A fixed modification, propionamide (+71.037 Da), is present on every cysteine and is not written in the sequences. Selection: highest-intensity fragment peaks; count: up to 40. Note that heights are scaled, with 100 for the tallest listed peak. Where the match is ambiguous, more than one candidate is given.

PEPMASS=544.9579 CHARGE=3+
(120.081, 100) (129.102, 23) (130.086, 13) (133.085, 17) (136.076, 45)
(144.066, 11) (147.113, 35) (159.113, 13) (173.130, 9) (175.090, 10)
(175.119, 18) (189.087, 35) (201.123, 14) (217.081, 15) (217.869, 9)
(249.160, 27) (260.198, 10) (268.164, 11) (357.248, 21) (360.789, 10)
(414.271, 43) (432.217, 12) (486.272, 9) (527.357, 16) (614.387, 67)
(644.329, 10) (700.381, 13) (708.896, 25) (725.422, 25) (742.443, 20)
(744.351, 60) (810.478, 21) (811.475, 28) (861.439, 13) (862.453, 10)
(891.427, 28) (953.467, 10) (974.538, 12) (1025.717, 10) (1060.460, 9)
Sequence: DTIREEFQSLGPIK (0.99)
Theoretical neutral mass: 1631.8519 Da
Precursor error: -0.0 ppm
Share of listed intensity explained: 67%
Cleavages seen: 10 of 13
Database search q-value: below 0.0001
From protein: Solute carrier family 13 (Sodium-dependent dicarboxylate transporter), member 3 (SLC13A3, A1A4I3)
Position in protein: 326-339
Precursor neutral mass: 1631.852 Da
Order not shown by the fragments: D1-T2, I3-R4
Explained peaks: immonium F = 120.081, y1-H2O = 129.102, y1-NH3 = 130.086, y1 = 147.113, internal SL-CO = 173.130, a2 = 189.087, internal SL = 201.123, b2 = 217.081, y2 = 260.198, internal LGP = 268.164, y3 = 357.248, y4 = 414.271, b4 = 486.272, y5 = 527.357, y6 = 614.387, y12-NH3^2 = 700.381, y12^2 = 708.896, y7-NH3 = 725.422, y7 = 742.443, b6 = 744.351, b7 = 891.427

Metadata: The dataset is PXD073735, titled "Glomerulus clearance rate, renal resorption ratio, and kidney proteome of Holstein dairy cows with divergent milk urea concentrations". Material from Bos taurus was analysed. Sample details: strain: German Holstein; material: kidney cortex and medulla; medium: total mixed ration, 15% crude protein. The proteins underwent trypsin digestion. Instrument used: Q Exactive HF.